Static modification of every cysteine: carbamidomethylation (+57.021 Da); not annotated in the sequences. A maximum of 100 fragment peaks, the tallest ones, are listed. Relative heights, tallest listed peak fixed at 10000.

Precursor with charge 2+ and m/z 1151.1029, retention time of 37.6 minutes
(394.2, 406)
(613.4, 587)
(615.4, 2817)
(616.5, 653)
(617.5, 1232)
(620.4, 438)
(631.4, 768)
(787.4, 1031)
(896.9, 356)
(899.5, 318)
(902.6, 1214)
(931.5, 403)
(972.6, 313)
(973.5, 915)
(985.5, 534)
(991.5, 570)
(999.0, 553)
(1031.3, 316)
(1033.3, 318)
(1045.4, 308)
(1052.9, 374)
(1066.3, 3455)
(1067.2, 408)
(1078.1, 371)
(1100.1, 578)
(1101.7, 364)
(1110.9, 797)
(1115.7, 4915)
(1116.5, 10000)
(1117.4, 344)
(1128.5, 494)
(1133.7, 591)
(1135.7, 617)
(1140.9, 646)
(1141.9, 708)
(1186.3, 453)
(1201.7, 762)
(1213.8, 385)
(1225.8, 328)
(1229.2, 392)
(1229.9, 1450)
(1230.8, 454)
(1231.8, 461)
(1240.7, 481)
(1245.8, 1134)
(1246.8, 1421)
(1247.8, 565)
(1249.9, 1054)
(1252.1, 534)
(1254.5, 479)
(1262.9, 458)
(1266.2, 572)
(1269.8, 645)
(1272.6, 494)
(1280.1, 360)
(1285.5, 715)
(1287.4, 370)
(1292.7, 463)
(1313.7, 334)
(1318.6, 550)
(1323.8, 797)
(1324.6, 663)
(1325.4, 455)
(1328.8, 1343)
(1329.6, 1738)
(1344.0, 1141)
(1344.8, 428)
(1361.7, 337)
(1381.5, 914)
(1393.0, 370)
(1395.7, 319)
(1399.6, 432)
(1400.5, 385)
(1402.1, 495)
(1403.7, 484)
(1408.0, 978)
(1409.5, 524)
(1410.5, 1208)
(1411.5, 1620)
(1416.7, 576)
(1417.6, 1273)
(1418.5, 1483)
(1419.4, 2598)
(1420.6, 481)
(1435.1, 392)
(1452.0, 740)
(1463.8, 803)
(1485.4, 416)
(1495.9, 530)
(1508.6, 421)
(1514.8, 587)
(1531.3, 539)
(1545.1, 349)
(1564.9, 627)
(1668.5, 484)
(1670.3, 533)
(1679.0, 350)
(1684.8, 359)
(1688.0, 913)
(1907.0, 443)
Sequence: GIPQIEVTFDIDAN(deam)GIVNVSAK
Assignment confidence: highly likely, 90%
Mods: deamidation on N14
Chemical formula: C102H165N25O35
Precursor mass error: +0.5 ppm
Explained intensity: 16%
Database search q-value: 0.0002
Neutral mass: 2300.191 Da
Stretches of unproven order: G1-I2, P3-V7, G15-I16, V17-K22
Peak labels: y6 at 617.5, y8 at 787.4, y9 at 902.6, y10 at 973.5, y12 at 1201.7, y14 at 1463.8, y15 at 1564.9, y20^2 at 1066.3, b9 at 985.5, b11 at 1213.8, b12 at 1328.8, b14 at 1514.8, b16 at 1684.8, b6-H2O at 620.4

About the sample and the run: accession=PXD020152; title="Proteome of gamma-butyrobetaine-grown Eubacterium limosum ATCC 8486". Sample organism: Eubacterium limosum. Conditions of this sample: strain: ATCC 8486; genome: CP019962.1; material: cells; treatment: gamma-butyrobetaine as growth substrate; dose: 50 mM; medium: defined anaerobic low salt medium. The proteins had been digested by trypsin. The experiment used Orbitrap Fusion as its mass spectrometer. Expect fragment mass errors of up to 0.5 m/z.